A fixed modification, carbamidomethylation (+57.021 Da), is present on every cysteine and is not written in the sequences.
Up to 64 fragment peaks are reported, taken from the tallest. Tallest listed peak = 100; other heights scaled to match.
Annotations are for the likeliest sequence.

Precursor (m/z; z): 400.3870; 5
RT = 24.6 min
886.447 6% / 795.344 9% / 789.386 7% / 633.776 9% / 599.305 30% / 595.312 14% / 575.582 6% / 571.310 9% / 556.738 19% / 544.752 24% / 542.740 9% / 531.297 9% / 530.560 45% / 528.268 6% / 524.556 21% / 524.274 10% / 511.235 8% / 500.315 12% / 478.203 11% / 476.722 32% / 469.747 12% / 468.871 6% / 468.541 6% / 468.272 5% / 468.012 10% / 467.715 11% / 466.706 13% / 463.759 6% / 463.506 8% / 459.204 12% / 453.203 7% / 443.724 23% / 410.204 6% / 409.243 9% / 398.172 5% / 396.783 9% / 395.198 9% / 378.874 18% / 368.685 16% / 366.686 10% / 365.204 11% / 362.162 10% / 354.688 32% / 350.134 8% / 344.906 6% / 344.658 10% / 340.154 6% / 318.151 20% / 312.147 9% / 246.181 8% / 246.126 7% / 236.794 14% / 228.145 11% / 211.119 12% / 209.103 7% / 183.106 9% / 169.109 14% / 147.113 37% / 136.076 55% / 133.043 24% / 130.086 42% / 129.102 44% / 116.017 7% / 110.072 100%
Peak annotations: y1 147.113, y2 246.181, y3 409.243, y4 524.274, y5 595.312, y6^2+ 366.686, y7 789.386, y7^2+ 395.198, y8 886.447, y8^2+ 443.724, b2 228.145, b3 365.204, b3^2+ 183.106, b4 528.268, b5 599.305, b6^2+ 368.685, b6^3+ 246.126, b8^2+ 476.722, b8^3+ 318.151, b9^2+ 556.738, b11^2+ 633.776, b12^3+ 468.541, b14^2+ 795.344, b14^3+ 530.560, y1-H2O 129.102, y1-NH3 130.086, b2-NH3 211.119, b7-H2O^2+ 410.204, b8-H2O^2+ 467.715, a5 571.310, precursor-H2O^5+ 396.783, int(AH) 209.103, int(ADY) 350.134, int(PGHAD) 478.203, immonium H 110.072, immonium C(cam) 133.043, immonium Y 136.076
Putative IDs:
1. ARHYAHTDCPGHADYVK	0.99
Chemical formula: C86H124N28O26S; Calculated mass: 1996.8962 Da; Share of listed intensity explained: 70%; Bonds covered: 14 of 16; Protein match: Elongation factor Tu, mitochondrial (TUFM, P49411); Residues: 122-138; Residues whose order the peaks leave open: A1-R2, T7-D8

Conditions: The sample was prepared from Homo sapiens. Sample details: material: brain; extract: sarkosyl-insoluble fraction; method: label-free LC-MS/MS, Q Exactive Plus. Digestion: trypsin. Dissociation method: HCD.